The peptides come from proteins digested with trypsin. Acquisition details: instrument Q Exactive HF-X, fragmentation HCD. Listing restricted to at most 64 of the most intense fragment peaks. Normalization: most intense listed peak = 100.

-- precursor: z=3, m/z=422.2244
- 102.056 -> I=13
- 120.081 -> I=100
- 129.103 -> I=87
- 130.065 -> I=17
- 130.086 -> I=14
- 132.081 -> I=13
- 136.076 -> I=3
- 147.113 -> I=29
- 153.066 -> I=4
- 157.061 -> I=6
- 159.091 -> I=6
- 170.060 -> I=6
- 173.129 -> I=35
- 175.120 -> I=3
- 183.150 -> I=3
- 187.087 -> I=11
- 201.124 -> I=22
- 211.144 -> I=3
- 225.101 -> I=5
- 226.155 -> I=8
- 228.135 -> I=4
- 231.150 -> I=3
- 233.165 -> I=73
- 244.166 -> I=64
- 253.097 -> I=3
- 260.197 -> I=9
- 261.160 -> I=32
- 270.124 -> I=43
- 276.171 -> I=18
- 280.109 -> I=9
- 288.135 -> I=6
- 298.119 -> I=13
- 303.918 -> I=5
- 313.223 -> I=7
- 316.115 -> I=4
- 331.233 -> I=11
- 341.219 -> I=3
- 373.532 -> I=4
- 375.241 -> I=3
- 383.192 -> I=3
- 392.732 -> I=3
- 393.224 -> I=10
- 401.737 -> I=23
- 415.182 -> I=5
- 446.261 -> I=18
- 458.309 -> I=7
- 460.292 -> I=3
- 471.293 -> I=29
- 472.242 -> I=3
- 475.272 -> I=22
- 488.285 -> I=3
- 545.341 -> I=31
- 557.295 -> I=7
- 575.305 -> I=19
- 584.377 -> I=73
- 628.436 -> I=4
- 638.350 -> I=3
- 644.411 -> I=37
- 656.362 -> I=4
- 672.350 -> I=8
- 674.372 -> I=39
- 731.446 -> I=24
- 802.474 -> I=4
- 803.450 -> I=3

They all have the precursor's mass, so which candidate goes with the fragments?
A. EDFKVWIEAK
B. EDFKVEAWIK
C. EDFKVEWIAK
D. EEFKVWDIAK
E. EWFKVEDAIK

Best fit: E
Number of matched b and y ions: 1 for A, 2 for B, 2 for C, 3 for D and 9 for E.

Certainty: 99%
What each peak is:
102.06: a1
120.08: immonium F
129.10: y1-H2O
130.09: y1-NH3
147.11: y1
159.09: immonium W
260.20: y2
288.14: a2
298.12: b2-H2O
313.22: y3-H2O
316.12: internal EDA
331.23: y3
375.24: internal FKV
392.73: y7-H2O 2+
393.22: y7-NH3 2+
401.74: y7 2+
415.18: internal VEDA
446.26: y4
472.24: internal KVED
475.27: y8 2+
557.30: y5-H2O
575.31: y5
656.36: y6-H2O
672.35: b5-H2O
674.37: y6
802.47: y7